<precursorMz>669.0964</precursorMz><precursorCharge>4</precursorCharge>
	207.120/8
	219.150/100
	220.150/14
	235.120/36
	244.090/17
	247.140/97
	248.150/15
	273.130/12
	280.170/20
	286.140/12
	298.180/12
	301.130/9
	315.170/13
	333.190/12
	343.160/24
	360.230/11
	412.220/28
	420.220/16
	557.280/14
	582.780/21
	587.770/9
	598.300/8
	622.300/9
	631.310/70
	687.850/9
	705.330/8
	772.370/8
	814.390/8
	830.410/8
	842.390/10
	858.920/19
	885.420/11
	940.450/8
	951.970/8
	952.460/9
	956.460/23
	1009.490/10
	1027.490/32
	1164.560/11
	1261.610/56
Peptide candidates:
1. FVIPSINWGGEVIPHAAAQEHSWK - firm, 99%
Formula: C125H181N33O33
Precursor error: +2.4 ppm
Share of listed intensity explained: 82%
Bond coverage: 15 of 23
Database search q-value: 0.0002
Protein's organism: Rattus norvegicus
Precursor neutral mass: 2672.356 Da
Specificity: one end was not made by the enzyme
Stretches of unproven order: F1-V2, P4-N7, G10-V12, Q19-E20, W23-K24
Assignments:
	207.120/8 (none)
	219.150/100 (a2)
	220.150/14 (none)
	235.120/36 (int(PH))
	244.090/17 (int(GGE))
	247.140/97 (b2)
	248.150/15 (none)
	273.130/12 (none)
	280.170/20 (none)
	286.140/12 (int(GEV))
	298.180/12 (none)
	301.130/9 (int(NW))
	315.170/13 (none)
	333.190/12 (y2)
	343.160/24 (int(GGEV))
	360.230/11 (b3)
	412.220/28 (int(PSIN))
	420.220/16 (y3)
	557.280/14 (y4)
	582.780/21 (y10²⁺)
	587.770/9 (none)
	598.300/8 (int(PSINW))
	622.300/9 (y11-H2O²⁺)
	631.310/70 (y11²⁺)
	687.850/9 (y12²⁺)
	705.330/8 (none)
	772.370/8 (none)
	814.390/8 (y6)
	830.410/8 (y15²⁺)
	842.390/10 (none)
	858.920/19 (y16²⁺)
	885.420/11 (y7)
	940.450/8 (none)
	951.970/8 (y17²⁺)
	952.460/9 (none)
	956.460/23 (y8)
	1009.490/10 (y9-H2O)
	1027.490/32 (y9)
	1164.560/11 (y10)
	1261.610/56 (y11)

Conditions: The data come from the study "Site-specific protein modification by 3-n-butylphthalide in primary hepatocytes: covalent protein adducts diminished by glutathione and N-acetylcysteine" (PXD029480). The origin of the sample is Rattus norvegicus. Primary rat hepatocyte proteins digested and analysed by LC-MS/MS on a Q Exactive HF-X to identify 3-OH-NBP-modified Cys, Lys and Ser sites. Protein digestion was performed with trypsin. Instrument used: Q Exactive HF-X.